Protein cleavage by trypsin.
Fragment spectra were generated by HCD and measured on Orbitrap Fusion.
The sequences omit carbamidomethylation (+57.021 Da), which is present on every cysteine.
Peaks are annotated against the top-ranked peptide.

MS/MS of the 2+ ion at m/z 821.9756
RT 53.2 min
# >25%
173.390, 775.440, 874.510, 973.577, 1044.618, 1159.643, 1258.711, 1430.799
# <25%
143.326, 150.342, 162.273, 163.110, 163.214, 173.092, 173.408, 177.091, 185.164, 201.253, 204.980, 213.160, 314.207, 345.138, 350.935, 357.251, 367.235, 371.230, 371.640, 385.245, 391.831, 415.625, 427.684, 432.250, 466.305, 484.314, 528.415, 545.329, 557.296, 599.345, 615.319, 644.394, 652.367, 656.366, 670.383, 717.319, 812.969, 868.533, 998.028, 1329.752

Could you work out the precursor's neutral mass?
The m/z less the proton mass (1.00728), all multiplied by 2, is 1641.937 Da.

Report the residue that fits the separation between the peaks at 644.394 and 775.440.
Here the gap is 131.046, a match for methionine (M) with its residue mass of 131.040.

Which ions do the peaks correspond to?
y4 (432.250) | y5 (545.329) | y6 (644.394) | y7 (775.440) | y8 (874.510) | y9 (973.577) | y10 (1044.618) | y11 (1159.643) | y12 (1258.711) | y13 (1329.752) | y14 (1430.799) | b2 (213.160) | b3 (314.207) | b4 (385.245) | b5 (484.314) | b6 (599.345) | b7 (670.383) | y13-H2O++ (656.366) | b4-H2O (367.235) | b5-H2O (466.305) | b7-H2O (652.367) | a2 (185.164) | a4 (357.251) | prec-H2O++ (812.969) | int(TA) (173.092)

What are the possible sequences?
VLTAVDAVVMVLDVAK (confidence 99%)

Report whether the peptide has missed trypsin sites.
No, none.

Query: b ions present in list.
b2, b3, b4, b5, b6 and b7.